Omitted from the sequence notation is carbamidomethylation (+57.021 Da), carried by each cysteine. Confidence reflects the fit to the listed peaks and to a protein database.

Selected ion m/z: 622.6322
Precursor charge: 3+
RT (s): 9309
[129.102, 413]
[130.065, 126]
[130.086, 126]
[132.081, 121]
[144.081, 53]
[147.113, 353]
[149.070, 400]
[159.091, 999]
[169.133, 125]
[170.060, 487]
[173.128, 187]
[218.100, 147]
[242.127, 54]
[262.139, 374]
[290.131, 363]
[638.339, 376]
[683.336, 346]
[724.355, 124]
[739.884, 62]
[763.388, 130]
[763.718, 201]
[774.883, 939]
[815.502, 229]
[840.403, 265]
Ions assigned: 129.102 is y1-H2O; 130.086 is y1-NH3; 147.113 is y1; 159.091 is W immonium; 262.139 is y2; 290.131 is a2; 638.339 is y11^2; 724.355 is y13^2; 774.883 is y14^2; 840.403 is y15^2
Peptide: WMTGDWGGTRTELLDK, 90%
PTMs: none
Formula: C82H124N22O26S
Error: -1.6 ppm
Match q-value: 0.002
Measured neutral mass: 1864.875 Da
Residues the ladder does not order: G4-D5, W6-L14

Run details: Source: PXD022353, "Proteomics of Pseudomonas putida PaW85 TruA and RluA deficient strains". Source organism: Pseudomonas putida KT2440. Recorded for this sample: strain: PaW85 (KT2440 isogenic); material: whole cells; genotype: wild type; medium: M9 glucose + casamino acids; time: mid-log phase. The protein sample was treated with trypsin for digestion. Which instrument? LTQ Orbitrap XL.